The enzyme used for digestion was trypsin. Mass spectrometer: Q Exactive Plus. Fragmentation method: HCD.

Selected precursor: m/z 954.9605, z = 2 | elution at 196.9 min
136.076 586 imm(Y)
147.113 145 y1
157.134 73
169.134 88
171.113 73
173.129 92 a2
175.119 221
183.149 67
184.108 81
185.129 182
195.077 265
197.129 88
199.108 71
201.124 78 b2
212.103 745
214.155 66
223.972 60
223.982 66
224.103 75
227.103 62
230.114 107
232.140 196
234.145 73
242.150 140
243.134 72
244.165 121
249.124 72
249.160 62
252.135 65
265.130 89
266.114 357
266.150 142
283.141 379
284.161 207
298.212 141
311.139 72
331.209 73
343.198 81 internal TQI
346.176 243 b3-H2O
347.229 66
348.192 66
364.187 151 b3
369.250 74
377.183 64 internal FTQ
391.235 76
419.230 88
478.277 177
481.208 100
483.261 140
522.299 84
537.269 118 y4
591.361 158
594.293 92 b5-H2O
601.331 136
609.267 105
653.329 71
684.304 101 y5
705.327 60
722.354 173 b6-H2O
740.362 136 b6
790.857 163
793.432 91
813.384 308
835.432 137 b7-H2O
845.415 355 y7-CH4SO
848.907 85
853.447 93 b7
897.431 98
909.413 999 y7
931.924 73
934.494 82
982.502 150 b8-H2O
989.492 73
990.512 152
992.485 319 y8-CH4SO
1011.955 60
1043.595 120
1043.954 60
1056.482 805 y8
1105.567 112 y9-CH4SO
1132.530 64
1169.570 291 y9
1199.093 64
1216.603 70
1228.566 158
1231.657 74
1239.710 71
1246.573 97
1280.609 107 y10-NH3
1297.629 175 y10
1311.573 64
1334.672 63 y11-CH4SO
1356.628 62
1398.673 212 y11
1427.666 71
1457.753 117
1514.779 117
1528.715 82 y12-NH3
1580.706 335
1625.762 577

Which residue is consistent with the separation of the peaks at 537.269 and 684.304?
It works out to 147.035, which fits methionine (M) with oxidation (residue mass 147.035).

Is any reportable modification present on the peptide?
Yes. The peptide carries the following: oxidation on M11.

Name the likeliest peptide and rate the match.
LSYFTQIFPQM[Oxidation]FNEK
Match confidence: 99%

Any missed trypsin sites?
None.

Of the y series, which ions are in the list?
y1, y4, y5, y7, y8, y9, y10 and y11.

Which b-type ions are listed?
b2, b3, b6 and b7.

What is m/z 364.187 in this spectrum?
m/z 364.187 represents b3, namely the first 3 residues (LSY), charge 1+.